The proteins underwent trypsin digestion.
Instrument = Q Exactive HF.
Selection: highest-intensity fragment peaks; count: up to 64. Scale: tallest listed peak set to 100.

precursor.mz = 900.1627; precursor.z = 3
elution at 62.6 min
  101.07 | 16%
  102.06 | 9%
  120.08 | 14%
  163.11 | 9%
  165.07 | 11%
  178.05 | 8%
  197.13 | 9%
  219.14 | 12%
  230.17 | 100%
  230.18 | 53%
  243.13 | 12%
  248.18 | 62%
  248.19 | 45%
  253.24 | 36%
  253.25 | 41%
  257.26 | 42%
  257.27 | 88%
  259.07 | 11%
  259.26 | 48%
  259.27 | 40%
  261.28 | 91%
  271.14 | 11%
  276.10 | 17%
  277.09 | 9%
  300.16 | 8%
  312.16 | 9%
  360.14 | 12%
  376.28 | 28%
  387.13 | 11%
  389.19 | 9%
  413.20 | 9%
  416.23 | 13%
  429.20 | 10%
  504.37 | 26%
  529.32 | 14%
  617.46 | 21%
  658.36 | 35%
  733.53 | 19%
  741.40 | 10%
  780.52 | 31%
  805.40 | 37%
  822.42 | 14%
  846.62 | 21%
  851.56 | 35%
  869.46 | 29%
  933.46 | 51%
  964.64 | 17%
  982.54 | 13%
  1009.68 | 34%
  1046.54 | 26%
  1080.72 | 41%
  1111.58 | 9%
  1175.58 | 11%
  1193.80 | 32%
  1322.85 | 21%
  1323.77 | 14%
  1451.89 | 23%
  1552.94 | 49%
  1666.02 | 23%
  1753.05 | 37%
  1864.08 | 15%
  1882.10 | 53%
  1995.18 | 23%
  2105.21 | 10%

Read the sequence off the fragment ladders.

Given a precursor m/z of 900.1627 and a charge of 3+, the neutral mass equals 2697.466 Da.

y ladder, starting at 19.018 for water plus a proton, read from the C-terminus:
y1 376.28: +357.26 = K(+229.16)
y2 733.53: +357.25 = K(+229.16)
y3 846.62: +113.09 = L/I
y4 1009.68: +163.06 = Y
y5 1080.72: +71.04 = A
y6 1193.80: +113.08 = L/I
y7 1322.85: +129.05 = E
y8 1451.89: +129.04 = E
y9 1552.94: +101.05 = T
y10 1666.02: +113.08 = L/I
y11 1753.05: +87.03 = S
y12 1882.10: +129.05 = E
y13 1995.18: +113.08 = L/I
From the last y ion to the intact peptide (MH+): 703.29 = a stretch that the mass alone does not identify

Starting from a proton (1.007), the b series reads from the N-terminus:
b? 300.16: +299.15 = a gap consistent with L/I + W
b? 429.20: +129.04 = E

Across the two ladders, b 429.20 to the complement of y 1995.18: 275.10 = a gap consistent with M(+15.99) + Q

The steps fix [gap 299.15]E[gap 275.10]LESLTEELAYLK(+229.16)K(+229.16), where a mass stands for residues that they leave open. L = Leu or Ile.

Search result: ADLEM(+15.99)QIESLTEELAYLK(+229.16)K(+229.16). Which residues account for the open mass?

299.15 = ADL (calculated 299.148)
275.10 = M(+15.99)Q (calculated 275.094)
Its calculated mass is 2697.455 Da, and the precursor gives 2697.466.

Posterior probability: 99%
Peaks accounted for: Imm-Q 101.07, Imm-E 102.06, intact tag 230.17, b3 300.16, int(TEE) 360.14, y1 376.28, int(M(+15.99)QI) 389.19, b4 429.20, y2 733.53, y3 846.62, y4 1009.68, y5 1080.72, y6 1193.80, y7 1322.85, y8 1451.89, y9 1552.94, y10 1666.02, y11 1753.05, y12-H2O 1864.08, y12 1882.10, y13 1995.18, y14-H2O 2105.21